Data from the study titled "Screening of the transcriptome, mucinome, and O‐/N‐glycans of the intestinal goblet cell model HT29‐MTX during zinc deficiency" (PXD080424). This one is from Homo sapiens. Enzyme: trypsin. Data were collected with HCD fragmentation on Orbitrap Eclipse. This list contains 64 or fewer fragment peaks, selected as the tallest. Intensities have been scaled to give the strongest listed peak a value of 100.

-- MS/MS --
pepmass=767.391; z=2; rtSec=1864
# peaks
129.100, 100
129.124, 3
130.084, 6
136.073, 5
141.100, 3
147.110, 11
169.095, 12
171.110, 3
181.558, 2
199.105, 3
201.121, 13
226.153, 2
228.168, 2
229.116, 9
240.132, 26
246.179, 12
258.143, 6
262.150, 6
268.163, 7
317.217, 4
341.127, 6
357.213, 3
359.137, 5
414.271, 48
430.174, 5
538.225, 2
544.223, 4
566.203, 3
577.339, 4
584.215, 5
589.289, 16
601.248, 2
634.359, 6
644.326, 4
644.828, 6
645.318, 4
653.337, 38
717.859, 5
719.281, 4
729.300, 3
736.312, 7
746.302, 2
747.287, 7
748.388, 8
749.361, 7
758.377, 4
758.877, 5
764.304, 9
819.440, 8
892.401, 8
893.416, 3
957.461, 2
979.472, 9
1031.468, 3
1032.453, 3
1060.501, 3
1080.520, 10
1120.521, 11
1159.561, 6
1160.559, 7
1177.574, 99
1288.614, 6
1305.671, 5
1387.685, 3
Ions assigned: 130.084 -> y1-NH3+ | 136.073 -> Imm-Y | 147.110 -> y1+ | 201.121 -> a2+ | 229.116 -> b2+ | 246.179 -> y2+ | 317.217 -> y3+ | 357.213 -> b3+ | 414.271 -> y4+ | 430.174 -> internal-PTC(cam)A | 544.223 -> internal-PTC(cam)AN | 577.339 -> y5+ | 589.289 -> y11++ | 634.359 -> y6+ | 644.326 -> y12-H2O++ | 644.828 -> y12-NH3++ | 653.337 -> y12++ | 717.859 -> y13++ | 748.388 -> y7+ | 758.377 -> prec-H2O++ | 758.877 -> prec-NH3++ | 819.440 -> y8+ | 957.461 -> b9+ | 979.472 -> y9+ | 1080.520 -> y10+ | 1120.521 -> b10+ | 1159.561 -> y11-H2O+ | 1160.559 -> y11-NH3+ | 1177.574 -> y11+ | 1288.614 -> b12+ | 1305.671 -> y12+ | 1387.685 -> b13+
Shortlist:
1. VEKPTC(cam)ANGYPAVK | 0.99
Mods: carbamidomethylation on C6; Calculated mass: 1532.7657 Da; Explained intensity: 59%; Backbone bonds with an ion: 13 of 13; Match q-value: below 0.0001; Source protein: Mucin-5AC (MUC5AC, P98088); Position in protein: 4891-4904; Species: Homo sapiens; Precursor neutral mass: 1532.767 Da; Stretches of unproven order: none